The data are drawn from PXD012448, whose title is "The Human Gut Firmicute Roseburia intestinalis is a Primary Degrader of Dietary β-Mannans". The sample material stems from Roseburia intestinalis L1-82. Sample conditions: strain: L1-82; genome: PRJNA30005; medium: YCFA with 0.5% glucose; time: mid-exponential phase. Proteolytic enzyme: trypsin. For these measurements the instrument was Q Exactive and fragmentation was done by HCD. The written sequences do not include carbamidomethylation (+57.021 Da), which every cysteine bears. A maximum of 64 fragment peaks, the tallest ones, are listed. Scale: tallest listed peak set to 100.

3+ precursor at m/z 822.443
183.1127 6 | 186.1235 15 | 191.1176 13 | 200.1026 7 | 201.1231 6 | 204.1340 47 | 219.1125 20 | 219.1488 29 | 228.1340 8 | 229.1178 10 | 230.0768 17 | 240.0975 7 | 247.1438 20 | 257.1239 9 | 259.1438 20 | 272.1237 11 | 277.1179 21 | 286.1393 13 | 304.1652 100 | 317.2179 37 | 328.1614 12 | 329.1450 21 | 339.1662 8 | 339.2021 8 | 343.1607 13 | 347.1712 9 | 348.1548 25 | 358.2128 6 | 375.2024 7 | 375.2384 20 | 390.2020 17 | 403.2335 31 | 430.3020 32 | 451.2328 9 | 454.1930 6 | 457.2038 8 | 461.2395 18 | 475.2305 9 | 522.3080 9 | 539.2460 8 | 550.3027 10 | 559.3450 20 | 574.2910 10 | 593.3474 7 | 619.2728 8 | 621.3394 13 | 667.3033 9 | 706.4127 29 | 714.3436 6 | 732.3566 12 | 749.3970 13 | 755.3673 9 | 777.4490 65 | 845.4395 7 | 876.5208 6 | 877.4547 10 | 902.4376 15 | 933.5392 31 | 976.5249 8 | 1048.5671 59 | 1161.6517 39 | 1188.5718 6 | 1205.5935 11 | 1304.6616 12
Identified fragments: b3 (304.17), y7 (777.45), y10 (1048.57), y2 (204.13), y11 (1161.65), y3 (317.22), y4 (430.30), y9 (933.54), b4 (403.23), internal-VF-CO (219.15), y6 (706.41), internal-AFE (348.15), internal-FE (277.12), internal-VDN (329.15), internal-VF (247.14), internal-FA (219.11), y5 (559.35), a4 (375.24), internal-AFEL (461.24), internal-FEL (390.20), internal-DN (230.08), y2-H2O (186.12), b7 (749.40), b6 (621.34), internal-LDG (286.14), internal-FA-CO (191.12), internal-QVD (343.16), b12 (1304.66), internal-AQQ (328.16), internal-DGV (272.12), b11 (1205.59), internal-LD (229.12), b8 (877.45), b5 (550.30), internal-FAQQ (475.23), internal-FAQ (347.17), a5 (522.31), internal-QQ (257.12), b9 (976.52), internal-QV (228.13), internal-QVDN (457.20), internal-GVAF (375.20), internal-AQ (200.10), a6 (593.35), y8 (876.52), internal-LD-CO (201.12), b11-NH3 (1188.57)
Top candidate: GVFVFAQQVDNVLDGVAFELLGK
Confidence: firm, 99%
Also possible: none found
Chemical formula: C115H177N27O33
Calculated mass: 2464.3002 Da
Backbone bonds with an ion: 18 of 22
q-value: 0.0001
Protein: Caffeyl-CoA reductase-Etf complex subunit CarE (etfA, C7G573)
Protein positions: 8-30